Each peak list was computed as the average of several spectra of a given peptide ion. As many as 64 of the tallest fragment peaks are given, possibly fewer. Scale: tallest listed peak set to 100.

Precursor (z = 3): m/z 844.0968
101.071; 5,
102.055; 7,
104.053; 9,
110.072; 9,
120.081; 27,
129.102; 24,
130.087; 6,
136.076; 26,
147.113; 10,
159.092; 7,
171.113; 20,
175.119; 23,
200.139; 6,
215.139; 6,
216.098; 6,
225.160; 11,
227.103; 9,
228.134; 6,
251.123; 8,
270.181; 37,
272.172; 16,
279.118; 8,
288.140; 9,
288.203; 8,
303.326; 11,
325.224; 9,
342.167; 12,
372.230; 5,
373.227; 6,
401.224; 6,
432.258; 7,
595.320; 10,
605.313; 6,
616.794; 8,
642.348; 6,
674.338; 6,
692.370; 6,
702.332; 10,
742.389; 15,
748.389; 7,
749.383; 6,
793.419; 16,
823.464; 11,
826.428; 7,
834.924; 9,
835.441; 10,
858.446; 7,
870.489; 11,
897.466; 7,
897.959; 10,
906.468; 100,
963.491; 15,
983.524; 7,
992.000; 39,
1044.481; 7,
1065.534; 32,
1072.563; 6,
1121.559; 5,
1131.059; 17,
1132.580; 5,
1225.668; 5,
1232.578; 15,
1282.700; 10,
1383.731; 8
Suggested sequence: IGVMFGNPETTTGGNALKFYASVR
How sure: near certain
PTMs: none
Elemental formula: C113H176N30O34S
Protein match: Protein RecA (recA, P0A7G6)
Residues: 200-223
Organism: Escherichia coli
Residues the ladder does not order: I1-G2, P8-E9, G14-L17, A21-V23
Peak labels:
m/z 102.055: immonium E
m/z 104.053: immonium M
m/z 120.081: immonium F
m/z 136.076: immonium Y
m/z 171.113: b2
m/z 175.119: y1
m/z 216.098: int. TGG
m/z 227.103: int. PE
m/z 251.123: int. MF-CO
m/z 270.181: b3
m/z 279.118: int. MF
m/z 288.140: int. GVM
m/z 373.227: a4
m/z 401.224: b4
m/z 432.258: y4
m/z 595.320: y5
m/z 605.313: b6
m/z 692.370: y13++
m/z 702.332: b7-NH3
m/z 742.389: y6
m/z 793.419: y15++
m/z 870.489: y7
m/z 897.466: y17-H2O++
m/z 897.959: y17-NH3++
m/z 906.468: y17++
m/z 963.491: y18++
m/z 992.000: y19++
m/z 1065.534: y20++
m/z 1131.059: y21++
m/z 1225.668: y11
m/z 1282.700: y12
m/z 1383.731: y13

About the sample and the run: Sample from Escherichia coli. The fragmentation method was HCD.